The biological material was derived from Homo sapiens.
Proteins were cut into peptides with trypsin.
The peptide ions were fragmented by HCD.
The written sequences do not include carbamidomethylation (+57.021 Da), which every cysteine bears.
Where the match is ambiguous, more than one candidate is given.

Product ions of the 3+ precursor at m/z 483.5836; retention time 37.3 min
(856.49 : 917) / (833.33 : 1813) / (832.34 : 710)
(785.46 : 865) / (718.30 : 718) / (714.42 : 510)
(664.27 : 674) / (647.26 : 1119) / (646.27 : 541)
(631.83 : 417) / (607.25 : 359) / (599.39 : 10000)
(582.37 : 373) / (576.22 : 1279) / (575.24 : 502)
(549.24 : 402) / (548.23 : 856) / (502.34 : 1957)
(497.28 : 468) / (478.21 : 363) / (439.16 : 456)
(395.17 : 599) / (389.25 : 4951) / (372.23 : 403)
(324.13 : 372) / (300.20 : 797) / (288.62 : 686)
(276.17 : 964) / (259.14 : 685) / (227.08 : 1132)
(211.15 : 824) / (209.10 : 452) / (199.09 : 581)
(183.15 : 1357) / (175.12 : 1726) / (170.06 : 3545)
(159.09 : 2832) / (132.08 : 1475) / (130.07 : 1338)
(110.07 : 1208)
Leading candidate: WGPN(+0.98)HAADPIITR
Reliability: 99%
Chemical formula: C65H97N19O19
Calculated monoisotopic mass: 1447.7208 Da
Error: +5.6 ppm
Matched intensity: 80%
Backbone bonds with an ion: 10 of 12
Explained peaks: 110.07 = imm. H; 159.09 = imm. W; 175.12 = y1; 183.15 = internal PI-CO; 209.10 = internal HA; 211.15 = internal PI; 259.14 = y2-NH3; 276.17 = y2; 288.62 = b5-NH3²⁺; 300.20 = y5²⁺; 324.13 = b6-NH3²⁺; 372.23 = y3-NH3; 389.25 = y3; 395.17 = internal N(+0.98)HAA; 439.16 = b4-NH3; 497.28 = y9²⁺; 502.34 = y4; 575.24 = b5-H2O; 576.22 = b5-NH3; 582.37 = y5-NH3; 599.39 = y5; 607.25 = internal PN(+0.98)HAAD; 631.83 = y12²⁺; 646.27 = b6-H2O; 647.26 = b6-NH3; 714.42 = y6; 718.30 = b7-NH3; 785.46 = y7; 832.34 = b8-H2O; 833.33 = b8-NH3; 856.49 = y8